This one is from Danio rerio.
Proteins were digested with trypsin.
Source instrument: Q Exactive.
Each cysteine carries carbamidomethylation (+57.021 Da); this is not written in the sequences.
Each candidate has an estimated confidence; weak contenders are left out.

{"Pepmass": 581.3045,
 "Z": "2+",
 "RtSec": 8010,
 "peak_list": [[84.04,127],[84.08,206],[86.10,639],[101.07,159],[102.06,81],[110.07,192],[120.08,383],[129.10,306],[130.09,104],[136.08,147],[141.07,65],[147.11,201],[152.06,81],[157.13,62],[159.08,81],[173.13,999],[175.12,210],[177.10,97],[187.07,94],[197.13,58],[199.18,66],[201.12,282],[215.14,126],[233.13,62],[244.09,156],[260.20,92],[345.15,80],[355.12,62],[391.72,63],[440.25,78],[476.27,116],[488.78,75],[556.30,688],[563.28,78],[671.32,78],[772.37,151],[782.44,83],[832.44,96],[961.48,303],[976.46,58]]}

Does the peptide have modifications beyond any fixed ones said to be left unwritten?
The answer is no.

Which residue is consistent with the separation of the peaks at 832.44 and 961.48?
That is a gap of 129.04, so it matches glutamate (E) (residue mass 129.04).

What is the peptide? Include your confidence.
#1 TVEDQLSEIK: 99%

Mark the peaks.
y1 = 147.11, y2 = 260.20, y4 = 476.27, y7 = 832.44, y8 = 961.48, b2 = 201.12, y1-H2O = 129.10, y1-NH3 = 130.09, a2 = 173.13, imm. E-H2O = 84.04, imm. K-NH3 = 84.08, imm. L/I = 86.10, imm. Q = 101.07, imm. E = 102.06
Another precursor seems to contribute: ADGFTDPFHR, 2+, precursor 581.77. Ions: y1 = 175.12, b2 = 187.07, b3 = 244.09, y4 = 556.30, y5 = 671.32, y6 = 772.37, y8 = 976.46